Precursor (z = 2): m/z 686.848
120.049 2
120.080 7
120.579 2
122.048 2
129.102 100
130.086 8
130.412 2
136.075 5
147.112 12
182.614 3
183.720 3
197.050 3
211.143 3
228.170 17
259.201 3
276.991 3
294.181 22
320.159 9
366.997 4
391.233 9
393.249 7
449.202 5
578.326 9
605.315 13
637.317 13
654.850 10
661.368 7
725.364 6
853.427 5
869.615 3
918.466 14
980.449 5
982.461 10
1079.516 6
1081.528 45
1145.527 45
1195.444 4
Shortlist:
- VKYEQM[Oxidation]GQVFK - 99%
Theoretical neutral mass: 1371.6857 Da
Explained intensity: 88%
Precursor neutral mass: 1371.681 Da
Stretches of unproven order: G7-Q8
Ions assigned: 129.102 (y1-H2O), 1145.527 (y9), 1081.528 (y9-CH4SO), 294.181 (y2), 228.170 (b2), 918.466 (y8-CH4SO), 605.315 (y10-CH4SO 2+), 637.317 (y10 2+), 147.112 (y1), 654.850 (prec-CH4SO 2+), 982.461 (y8), 391.233 (b3), 578.326 (y5), 130.086 (y1-NH3), 393.249 (y3), 120.080 (imm. F), 661.368 (y6-CH4SO), 1079.516 (b9), 725.364 (y6), 980.449 (b8), 853.427 (y7), 136.075 (imm. Y), 211.143 (b2-NH3)

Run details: This sample is of Flavobacterium johnsoniae UW101 origin. Recorded for this sample: strain: UW101; extract: SDS-PAGE gel bands, trypsin digest. Protease for the digest: trypsin. Tandem mass spectra were obtained on Orbitrap Fusion Lumos.